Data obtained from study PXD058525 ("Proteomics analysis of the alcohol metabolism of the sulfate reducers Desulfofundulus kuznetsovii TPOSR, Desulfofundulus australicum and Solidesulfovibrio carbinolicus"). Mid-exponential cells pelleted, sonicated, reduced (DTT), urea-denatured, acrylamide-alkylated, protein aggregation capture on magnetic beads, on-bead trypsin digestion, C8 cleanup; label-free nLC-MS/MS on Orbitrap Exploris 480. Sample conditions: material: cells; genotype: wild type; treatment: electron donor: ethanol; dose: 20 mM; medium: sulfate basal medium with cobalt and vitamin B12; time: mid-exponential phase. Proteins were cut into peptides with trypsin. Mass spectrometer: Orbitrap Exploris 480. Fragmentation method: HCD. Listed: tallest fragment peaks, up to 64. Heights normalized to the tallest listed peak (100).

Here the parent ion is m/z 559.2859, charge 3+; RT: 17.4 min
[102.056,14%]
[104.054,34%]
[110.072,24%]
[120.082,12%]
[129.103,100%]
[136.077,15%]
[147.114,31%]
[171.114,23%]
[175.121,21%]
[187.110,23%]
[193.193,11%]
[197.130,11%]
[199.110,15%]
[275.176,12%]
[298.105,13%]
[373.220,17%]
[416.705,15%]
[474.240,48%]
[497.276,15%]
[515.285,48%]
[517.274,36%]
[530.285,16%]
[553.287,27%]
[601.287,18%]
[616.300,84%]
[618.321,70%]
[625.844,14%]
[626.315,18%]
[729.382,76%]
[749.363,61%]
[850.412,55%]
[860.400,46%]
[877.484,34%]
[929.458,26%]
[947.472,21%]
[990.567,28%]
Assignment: DVKASDIPTMTGNAQK
Estimated probability: 99%
Mods: none
Elemental formula: C69H118N20O26S
Calculated monoisotopic mass: 1674.8247 Da
Error: +6.7 ppm
Cleavages seen: 8 of 15
Protein: L-threonine dehydrogenase (C3Y92_00550, A0A4P6HFU0)
Location: 354-369
Labelled peaks: M immonium 104.05 | y1-H2O 129.10 | y1 147.11 | a2 187.11 | b4-NH3++ 199.11 | y2 275.18 | y8-H2O++ 416.71 | y9++ 474.24 | y5 517.27 | p-H2O+++ 553.29 | y6-NH3 601.29 | b6 616.30 | y6 618.32 | b7 729.38 | y7 749.36 | y8 850.41 | y9-H2O 929.46 | y9 947.47